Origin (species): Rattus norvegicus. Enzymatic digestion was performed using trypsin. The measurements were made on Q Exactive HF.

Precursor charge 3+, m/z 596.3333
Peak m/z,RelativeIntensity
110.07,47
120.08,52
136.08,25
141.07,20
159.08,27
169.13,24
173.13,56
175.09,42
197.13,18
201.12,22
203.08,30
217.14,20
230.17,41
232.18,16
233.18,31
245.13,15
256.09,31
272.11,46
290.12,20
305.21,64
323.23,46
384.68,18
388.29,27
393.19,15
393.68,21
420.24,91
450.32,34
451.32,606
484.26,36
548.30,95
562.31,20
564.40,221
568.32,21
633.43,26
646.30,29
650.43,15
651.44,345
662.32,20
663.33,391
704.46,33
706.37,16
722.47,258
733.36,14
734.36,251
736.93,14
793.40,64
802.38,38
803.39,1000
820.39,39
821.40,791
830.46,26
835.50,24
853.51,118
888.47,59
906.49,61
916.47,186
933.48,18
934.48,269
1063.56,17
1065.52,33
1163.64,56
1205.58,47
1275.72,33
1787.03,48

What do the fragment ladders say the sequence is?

The precursor at m/z 596.3333, charge 3+, has a neutral mass of 1785.978 Da.

From the C-terminus, the y series, with water plus one proton (19.018) as its origin:
y1 451.32: +432.30 = K(+304.21)
y2 564.40: +113.08 = L/I
y3 651.44: +87.04 = S
y4 722.47: +71.03 = A
y5 853.51: +131.04 = M
Difference between MH+ and the last y ion: 933.48 = unidentified residues

b series, reading in from the N-terminus, initial value a proton (1.007):
b1 420.24: +419.23 = D with the terminal +304.21
b2 548.30: +128.06 = Q
b3 663.33: +115.03 = possibly D
b4 734.36: +71.03 = A
b5 821.40: +87.04 = S
b6 934.48: +113.08 = L/I
b7 1065.52: +131.04 = M

Combined: (tmtpro)-DQ[gap 115.03]ASLMASLK(tmtpro). These steps give only the mass of each gap. Leu and Ile weigh the same, so both are written L.

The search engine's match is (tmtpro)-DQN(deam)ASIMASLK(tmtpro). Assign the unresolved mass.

115.03 Da is N(deam), whose residues add up to 115.027.
Calculated mass 1785.979 Da; observed 1785.978 Da.

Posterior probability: 99%
Peak labels: {"y1": 451.32, "y2": 564.40, "y3": 651.44, "y4": 722.47, "y5": 853.51, "b1": 420.24, "b2": 548.30, "b3": 663.33, "b4": 734.36, "b5": 821.40, "b6": 934.48, "b7": 1065.52, "y3-H2O": 633.43, "y4-H2O": 704.46, "y5-H2O": 835.50, "b3-NH3": 646.30, "b5-H2O": 803.39, "b6-H2O": 916.47, "b9-H2O": 1205.58, "a4": 706.37, "a5": 793.40, "a6": 906.49, "int AS-H2O": 141.07, "int AS": 159.08, "int SI-CO": 173.13, "int MA-CO": 175.09, "int SI": 201.12, "int MA": 203.08, "int IM-CO": 217.14, "int IM": 245.13, "int MAS-H2O": 272.11, "int MAS": 290.12, "cleaved tag": 305.21}